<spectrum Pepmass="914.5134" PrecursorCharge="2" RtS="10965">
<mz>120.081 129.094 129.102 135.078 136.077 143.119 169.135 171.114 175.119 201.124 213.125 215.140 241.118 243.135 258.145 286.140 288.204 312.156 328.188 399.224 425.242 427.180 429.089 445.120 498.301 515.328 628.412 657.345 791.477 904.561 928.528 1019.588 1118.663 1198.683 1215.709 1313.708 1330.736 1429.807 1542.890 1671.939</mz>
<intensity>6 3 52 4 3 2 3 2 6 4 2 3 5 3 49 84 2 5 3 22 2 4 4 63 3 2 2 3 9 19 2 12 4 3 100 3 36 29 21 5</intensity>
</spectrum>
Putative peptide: [Carbamidomethyl]-VEIVDPVDIYLNLLR
Est. probability: 0.80
Runners-up: none
Neutral mass: 1827.012 Da
Fragment assignments: y1 at 175.119, y2 at 288.204, y4 at 515.328, y5 at 628.412, y6 at 791.477, y7 at 904.561, y8 at 1019.588, y9 at 1118.663, y10 at 1215.709, y11 at 1330.736, y12 at 1429.807, y13 at 1542.890, y14 at 1671.939, b2 at 286.140, b3 at 399.224, b11 at 1313.708, y10-NH3 at 1198.683, a1 at 129.102, a2 at 258.145, internal EI-CO at 215.140, internal EI at 243.135, internal VDP at 312.156, internal IVD at 328.188, internal IVDP at 425.242, internal DPVD at 427.180, immonium Y at 136.077

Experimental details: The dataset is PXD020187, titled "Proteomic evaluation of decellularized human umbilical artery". Source species: Homo sapiens. Experimental condition: material: umbilical artery; treatment: native (not decellularized). Cleavage enzyme: trypsin. Instrument: LTQ, HCD.